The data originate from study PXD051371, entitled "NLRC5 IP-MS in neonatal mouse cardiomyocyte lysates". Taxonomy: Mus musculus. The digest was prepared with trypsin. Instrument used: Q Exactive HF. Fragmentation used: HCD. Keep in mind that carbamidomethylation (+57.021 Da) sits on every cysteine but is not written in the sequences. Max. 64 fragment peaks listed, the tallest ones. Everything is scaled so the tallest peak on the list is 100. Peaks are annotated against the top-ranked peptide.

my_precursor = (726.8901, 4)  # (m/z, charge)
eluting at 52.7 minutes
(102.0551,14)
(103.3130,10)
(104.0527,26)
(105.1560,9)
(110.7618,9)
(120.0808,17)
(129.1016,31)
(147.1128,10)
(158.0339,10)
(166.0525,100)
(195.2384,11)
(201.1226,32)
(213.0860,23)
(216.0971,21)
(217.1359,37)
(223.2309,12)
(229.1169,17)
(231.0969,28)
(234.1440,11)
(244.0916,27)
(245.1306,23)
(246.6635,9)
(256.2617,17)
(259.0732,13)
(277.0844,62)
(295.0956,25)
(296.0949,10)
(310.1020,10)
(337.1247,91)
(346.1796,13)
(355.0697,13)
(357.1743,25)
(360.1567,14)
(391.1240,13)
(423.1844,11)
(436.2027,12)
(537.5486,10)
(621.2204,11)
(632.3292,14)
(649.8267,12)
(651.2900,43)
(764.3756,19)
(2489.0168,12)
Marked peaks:
- 147.1128: y1
- 234.1440: y2
- 436.2027: y4
- 651.2900: y6
- 764.3756: y7
- 231.0969: b2
- 129.1016: y1-H2O
- 213.0860: b2-H2O
- 102.0551: imm(E)
Interpretation: TELADKVTKLQVELDSVTGLLSQSDSK
Confidence: weak
Neutral mass: 2903.531 Da